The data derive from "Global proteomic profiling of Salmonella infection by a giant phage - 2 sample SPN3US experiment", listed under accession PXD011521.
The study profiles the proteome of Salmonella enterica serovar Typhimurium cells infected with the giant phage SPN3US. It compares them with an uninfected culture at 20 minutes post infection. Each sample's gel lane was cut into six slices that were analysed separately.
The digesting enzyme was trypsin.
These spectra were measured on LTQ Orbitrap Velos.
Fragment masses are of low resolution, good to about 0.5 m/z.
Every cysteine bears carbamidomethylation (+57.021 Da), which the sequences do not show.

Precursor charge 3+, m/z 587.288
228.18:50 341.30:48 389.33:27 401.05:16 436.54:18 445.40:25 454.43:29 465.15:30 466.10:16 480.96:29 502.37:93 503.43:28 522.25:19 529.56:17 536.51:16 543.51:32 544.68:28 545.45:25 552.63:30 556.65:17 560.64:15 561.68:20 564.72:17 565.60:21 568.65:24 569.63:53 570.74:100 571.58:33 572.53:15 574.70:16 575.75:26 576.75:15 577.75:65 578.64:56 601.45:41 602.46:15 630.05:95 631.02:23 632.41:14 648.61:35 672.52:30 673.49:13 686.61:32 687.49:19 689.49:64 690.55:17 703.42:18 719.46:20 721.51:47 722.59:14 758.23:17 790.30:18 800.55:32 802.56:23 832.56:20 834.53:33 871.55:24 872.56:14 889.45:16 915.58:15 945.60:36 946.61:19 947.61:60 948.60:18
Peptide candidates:
1. YDDAPNNVAQAVIE[+14.0157]AR | 90%
Calculated monoisotopic mass: 1758.8537 Da
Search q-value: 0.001
Neutral mass: 1758.842 Da
Ions assigned:
228.18 50 y2-H2O
341.30 48 unassigned
389.33 27 y3
401.05 16 y7²⁺
436.54 18 y8²⁺ or b8-H2O²⁺
445.40 25 b8²⁺
454.43 29 unassigned
465.15 30 b4
466.10 16 unassigned
480.96 29 b9²⁺
502.37 93 y4
503.43 28 y4 M+1
522.25 19 unassigned
529.56 17 unassigned
536.51 16 unassigned
543.51 32 unassigned
544.68 28 unassigned
545.45 25 unassigned
552.63 30 unassigned
556.65 17 unassigned
560.64 15 unassigned
561.68 20 unassigned
564.72 17 unassigned
565.60 21 unassigned
568.65 24 unassigned
569.63 53 unassigned
570.74 100 unassigned
571.58 33 unassigned
572.53 15 unassigned
574.70 16 unassigned
575.75 26 unassigned
576.75 15 unassigned
577.75 65 unassigned
578.64 56 unassigned
601.45 41 y5
602.46 15 y5 M+1
630.05 95 b12²⁺
631.02 23 unassigned
632.41 14 unassigned
648.61 35 y12²⁺
672.52 30 y6
673.49 13 y6 M+1
686.61 32 b13²⁺
687.49 19 unassigned
689.49 64 unassigned
690.55 17 unassigned
703.42 18 unassigned
719.46 20 unassigned
721.51 47 unassigned
722.59 14 unassigned
758.23 17 unassigned
790.30 18 b7
800.55 32 y7
802.56 23 unassigned
832.56 20 unassigned
834.53 33 unassigned
871.55 24 y8
872.56 14 y8 M+1
889.45 16 b8
915.58 15 unassigned
945.60 36 unassigned
946.61 19 unassigned
947.61 60 unassigned
948.60 18 unassigned